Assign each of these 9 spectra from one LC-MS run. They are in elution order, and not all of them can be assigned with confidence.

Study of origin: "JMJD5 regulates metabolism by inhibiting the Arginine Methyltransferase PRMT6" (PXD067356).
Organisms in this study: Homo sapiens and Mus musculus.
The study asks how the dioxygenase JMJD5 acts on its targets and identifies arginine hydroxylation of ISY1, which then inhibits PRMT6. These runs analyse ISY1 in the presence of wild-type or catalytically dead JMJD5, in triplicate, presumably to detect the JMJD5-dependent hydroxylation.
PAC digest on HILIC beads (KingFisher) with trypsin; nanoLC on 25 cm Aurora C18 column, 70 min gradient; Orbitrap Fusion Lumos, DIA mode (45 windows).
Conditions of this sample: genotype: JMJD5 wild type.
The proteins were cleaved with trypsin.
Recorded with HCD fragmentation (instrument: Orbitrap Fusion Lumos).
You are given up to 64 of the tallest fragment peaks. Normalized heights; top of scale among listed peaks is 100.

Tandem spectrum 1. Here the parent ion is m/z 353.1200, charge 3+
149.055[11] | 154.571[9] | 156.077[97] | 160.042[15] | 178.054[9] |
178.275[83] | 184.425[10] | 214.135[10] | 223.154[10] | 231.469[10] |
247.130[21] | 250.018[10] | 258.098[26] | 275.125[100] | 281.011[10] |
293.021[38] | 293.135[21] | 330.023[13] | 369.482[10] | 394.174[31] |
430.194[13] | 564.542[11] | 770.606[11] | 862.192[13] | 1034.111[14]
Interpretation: unknown

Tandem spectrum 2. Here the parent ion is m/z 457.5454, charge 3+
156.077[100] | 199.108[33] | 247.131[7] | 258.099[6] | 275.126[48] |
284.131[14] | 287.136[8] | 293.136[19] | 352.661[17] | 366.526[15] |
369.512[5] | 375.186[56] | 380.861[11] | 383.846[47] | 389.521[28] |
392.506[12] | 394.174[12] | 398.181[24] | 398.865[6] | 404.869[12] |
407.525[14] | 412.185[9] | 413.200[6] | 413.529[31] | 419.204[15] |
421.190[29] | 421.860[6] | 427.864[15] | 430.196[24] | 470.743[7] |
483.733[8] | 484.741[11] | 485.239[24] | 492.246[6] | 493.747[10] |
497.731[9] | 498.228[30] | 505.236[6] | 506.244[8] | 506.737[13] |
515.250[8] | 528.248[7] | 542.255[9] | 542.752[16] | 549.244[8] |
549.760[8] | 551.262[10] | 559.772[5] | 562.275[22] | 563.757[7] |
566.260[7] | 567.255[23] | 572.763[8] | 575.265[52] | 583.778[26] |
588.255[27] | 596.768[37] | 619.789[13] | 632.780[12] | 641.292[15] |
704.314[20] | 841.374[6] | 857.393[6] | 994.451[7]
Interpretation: no peptide assigned

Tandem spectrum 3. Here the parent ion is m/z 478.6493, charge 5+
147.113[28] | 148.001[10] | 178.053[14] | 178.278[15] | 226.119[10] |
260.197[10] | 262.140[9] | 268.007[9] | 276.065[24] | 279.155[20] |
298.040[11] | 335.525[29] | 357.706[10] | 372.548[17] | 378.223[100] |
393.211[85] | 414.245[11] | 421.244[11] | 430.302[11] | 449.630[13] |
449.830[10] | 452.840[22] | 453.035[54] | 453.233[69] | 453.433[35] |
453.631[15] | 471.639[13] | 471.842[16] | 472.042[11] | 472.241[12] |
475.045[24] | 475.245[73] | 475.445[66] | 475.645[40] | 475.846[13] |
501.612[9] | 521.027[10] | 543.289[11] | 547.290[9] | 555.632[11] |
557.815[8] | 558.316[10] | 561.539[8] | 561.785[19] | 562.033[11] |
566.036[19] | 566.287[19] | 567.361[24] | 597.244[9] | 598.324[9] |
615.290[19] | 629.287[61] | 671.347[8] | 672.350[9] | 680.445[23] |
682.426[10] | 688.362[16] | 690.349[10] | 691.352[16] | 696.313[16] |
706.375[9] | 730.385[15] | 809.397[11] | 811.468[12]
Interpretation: unassigned

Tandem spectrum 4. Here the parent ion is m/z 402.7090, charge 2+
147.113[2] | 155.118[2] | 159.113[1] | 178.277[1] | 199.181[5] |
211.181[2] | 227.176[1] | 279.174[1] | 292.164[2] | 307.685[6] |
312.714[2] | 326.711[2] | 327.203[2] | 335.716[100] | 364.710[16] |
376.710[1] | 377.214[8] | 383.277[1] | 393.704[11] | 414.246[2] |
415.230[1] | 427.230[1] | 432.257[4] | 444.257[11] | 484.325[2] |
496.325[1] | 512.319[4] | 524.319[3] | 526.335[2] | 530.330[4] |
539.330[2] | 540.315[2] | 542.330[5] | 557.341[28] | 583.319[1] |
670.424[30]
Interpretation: none found

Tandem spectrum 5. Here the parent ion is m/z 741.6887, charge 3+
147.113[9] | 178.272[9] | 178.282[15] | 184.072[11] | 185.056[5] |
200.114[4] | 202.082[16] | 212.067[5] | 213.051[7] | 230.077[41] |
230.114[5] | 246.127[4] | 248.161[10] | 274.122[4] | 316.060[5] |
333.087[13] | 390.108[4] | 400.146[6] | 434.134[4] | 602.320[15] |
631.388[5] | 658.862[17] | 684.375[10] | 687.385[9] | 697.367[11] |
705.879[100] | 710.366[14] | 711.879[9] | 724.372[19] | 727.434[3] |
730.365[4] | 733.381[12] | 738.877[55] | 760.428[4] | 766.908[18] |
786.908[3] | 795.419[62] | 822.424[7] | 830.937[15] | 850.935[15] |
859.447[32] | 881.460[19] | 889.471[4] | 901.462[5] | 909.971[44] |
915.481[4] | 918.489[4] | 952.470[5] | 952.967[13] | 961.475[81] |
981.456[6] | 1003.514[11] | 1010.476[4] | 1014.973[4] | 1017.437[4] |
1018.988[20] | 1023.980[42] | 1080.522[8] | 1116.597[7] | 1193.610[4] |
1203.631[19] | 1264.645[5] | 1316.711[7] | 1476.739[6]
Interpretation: no peptide assigned

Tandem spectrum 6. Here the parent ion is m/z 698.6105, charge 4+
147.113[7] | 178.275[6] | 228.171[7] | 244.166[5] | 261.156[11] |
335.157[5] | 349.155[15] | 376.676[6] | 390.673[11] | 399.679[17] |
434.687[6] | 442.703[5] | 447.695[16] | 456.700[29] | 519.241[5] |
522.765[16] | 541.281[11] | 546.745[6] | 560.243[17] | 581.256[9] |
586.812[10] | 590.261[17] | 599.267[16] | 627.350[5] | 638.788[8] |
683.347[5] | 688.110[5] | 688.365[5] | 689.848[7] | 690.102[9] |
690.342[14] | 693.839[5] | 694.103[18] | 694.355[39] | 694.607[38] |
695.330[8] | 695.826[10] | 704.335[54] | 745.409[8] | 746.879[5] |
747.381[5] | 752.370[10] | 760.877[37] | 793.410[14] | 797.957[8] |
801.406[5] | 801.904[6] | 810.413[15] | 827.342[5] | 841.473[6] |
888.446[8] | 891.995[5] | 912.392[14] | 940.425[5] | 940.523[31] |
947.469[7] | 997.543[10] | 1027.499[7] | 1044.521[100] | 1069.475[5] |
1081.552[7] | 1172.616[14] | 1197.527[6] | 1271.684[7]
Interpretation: no reliable match

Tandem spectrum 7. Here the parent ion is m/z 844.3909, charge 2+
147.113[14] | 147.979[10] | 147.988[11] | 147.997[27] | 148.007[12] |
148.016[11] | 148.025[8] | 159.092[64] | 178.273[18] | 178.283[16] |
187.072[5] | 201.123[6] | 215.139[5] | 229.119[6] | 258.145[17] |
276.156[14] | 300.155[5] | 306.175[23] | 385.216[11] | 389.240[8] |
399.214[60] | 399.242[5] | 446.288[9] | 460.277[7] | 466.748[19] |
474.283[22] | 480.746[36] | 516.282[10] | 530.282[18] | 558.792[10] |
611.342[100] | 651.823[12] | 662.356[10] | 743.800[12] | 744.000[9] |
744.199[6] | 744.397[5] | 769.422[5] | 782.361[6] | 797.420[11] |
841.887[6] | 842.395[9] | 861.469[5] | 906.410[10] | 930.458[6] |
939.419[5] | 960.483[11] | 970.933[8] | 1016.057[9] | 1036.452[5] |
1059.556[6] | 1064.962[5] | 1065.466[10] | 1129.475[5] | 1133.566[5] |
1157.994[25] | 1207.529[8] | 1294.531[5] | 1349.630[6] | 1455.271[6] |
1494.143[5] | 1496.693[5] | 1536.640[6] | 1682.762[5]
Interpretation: unassigned
Part of the spectrum fits: RAFVHWYVGEGMEEGEFSEAREDMAALEK [z=4] - y1 = 147.11, y2 = 276.16, y3 = 389.24, y4 = 460.28, b4 = 474.28, b5 = 611.34, y6 = 662.36, b6 = 797.42, b7 = 960.48, b8 = 1059.56, y10 = 1133.57, y12 = 1349.63, y15 = 1682.76

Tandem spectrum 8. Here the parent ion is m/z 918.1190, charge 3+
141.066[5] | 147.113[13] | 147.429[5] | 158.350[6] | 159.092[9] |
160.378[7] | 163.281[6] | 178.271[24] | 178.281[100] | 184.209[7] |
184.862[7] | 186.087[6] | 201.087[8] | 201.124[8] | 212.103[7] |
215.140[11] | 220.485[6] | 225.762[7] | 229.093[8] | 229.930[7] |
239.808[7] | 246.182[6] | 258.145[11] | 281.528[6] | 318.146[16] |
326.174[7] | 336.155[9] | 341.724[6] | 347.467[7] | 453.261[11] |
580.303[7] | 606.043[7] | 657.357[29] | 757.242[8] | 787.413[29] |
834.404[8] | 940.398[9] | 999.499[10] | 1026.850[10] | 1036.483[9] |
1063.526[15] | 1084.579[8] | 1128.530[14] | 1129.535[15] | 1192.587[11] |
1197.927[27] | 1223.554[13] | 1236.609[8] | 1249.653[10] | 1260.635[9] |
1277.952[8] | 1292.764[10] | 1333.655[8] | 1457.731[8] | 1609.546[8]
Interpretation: none found

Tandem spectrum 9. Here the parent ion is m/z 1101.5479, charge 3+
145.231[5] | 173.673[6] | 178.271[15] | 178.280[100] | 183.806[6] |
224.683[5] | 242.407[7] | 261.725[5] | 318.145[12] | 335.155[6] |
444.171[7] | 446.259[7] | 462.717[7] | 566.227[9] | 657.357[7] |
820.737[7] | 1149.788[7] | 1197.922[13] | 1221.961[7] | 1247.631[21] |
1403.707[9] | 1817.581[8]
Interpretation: unidentified